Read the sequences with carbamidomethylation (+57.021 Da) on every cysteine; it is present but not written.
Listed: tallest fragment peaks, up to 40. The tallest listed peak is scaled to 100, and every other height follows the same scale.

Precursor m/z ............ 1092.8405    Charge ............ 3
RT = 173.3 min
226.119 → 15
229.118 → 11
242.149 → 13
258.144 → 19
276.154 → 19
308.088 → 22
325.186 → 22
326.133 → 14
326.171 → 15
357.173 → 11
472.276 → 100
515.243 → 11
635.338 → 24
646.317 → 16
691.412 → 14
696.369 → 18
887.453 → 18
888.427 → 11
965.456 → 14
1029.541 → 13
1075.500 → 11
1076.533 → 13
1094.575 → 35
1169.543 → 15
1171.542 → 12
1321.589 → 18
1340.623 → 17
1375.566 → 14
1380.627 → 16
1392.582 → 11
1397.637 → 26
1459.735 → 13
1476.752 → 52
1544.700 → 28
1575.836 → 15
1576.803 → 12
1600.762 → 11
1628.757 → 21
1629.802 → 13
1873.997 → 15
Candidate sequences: {"AFAGDIANQCASDAVQIFGGNGFNSEYPVEK": "90%"}
Modifications: only the fixed ones | Formula: C143H210N38O49S | Mass error: +5.1 ppm | Backbone bonds with an ion: 11 of 30 | Measured neutral mass: 3275.500 Da | Order not fixed by the main ion series: A1-A7, N8-Q9, C10-A14, V15-I17, G20-N21, G22-F23, N24-E26, P28-V29, E30-K31
Assignments:
229.118 internal DI
242.149 internal QI
258.144 y2-H2O
276.154 y2
326.171 internal PVE
472.276 y4
635.338 y5
646.317 b7
888.427 b9
965.456 y8
1169.543 y10
1340.623 y12
1375.566 b14-NH3
1380.627 y13-NH3
1392.582 b14
1397.637 y13
1544.700 y14

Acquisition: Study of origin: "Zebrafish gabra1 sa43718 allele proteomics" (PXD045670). The sample was taken from Danio rerio. Sample conditions: material: whole brain homogenate. Proteolysis: trypsin. Tandem mass spectra were obtained on Q Exactive.